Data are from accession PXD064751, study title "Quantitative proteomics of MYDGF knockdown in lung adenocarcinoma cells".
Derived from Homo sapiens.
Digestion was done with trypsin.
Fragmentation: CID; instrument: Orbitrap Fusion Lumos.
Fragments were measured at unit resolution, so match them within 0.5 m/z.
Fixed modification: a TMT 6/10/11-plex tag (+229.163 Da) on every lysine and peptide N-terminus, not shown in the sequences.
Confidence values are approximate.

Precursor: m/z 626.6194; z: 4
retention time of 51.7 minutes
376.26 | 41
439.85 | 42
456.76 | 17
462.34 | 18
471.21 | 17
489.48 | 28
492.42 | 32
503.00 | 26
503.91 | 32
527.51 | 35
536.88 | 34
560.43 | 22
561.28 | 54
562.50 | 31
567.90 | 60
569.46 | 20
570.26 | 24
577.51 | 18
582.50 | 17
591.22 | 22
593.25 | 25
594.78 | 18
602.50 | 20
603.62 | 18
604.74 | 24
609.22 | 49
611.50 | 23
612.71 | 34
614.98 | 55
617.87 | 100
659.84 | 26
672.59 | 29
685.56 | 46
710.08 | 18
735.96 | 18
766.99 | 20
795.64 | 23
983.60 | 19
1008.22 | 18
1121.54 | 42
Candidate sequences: {"LENDLEELALYQIQLLK": "90%"}
Chemical formula: C109[13C]8H193N23[15N]2O34
Source protein: Bifunctional coenzyme A synthase (COASY, Q13057)
Residues: 303-319
Protein's organism: Homo sapiens
Stretches of unproven order: L1-L8, A9-L10, Q12-Q14
Fragment matches:
376.26 y1
489.48 y2
602.50 y3
567.90 y7(2+)
659.84 y9(2+)
593.25 b8(2+)
685.56 b10(2+)
766.99 b11(2+)